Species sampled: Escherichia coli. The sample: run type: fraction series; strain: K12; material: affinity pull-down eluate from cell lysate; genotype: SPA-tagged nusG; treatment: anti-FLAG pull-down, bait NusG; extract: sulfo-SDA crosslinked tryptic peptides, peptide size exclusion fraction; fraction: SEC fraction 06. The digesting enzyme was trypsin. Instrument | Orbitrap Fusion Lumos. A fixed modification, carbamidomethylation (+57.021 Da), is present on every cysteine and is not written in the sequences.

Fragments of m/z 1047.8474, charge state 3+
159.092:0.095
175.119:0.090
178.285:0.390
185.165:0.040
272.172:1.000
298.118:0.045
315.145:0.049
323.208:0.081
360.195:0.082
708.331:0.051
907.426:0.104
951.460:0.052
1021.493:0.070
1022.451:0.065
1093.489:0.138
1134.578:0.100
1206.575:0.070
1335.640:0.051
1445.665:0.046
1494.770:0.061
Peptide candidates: {"IVM[Oxidation]PPKPDENTAALWQQLADAQSSFDPR": "90%"}
Calculated mass: 3140.5237 Da | Precursor mass error: -1.1 ppm | Protein match: Curved DNA-binding protein (cbpA, Q7AFV7) | Protein positions: 273-300 | Observed mass: 3140.520 Da | Residues the ladder does not order: I1-M3, P4-Q17, A21-Q22, S23-D26
Fragment ions: 175.119 is y1 | 272.172 is y2 | 708.331 is y6 | 907.426 is y8 | 1022.451 is y9 | 1093.489 is y10 | 1206.575 is y11 | 360.195 is b3 | 1445.665 is y13-NH3 | 185.165 is a2 | 315.145 is internal WQ | 323.208 is internal PPK | 159.092 is imm. W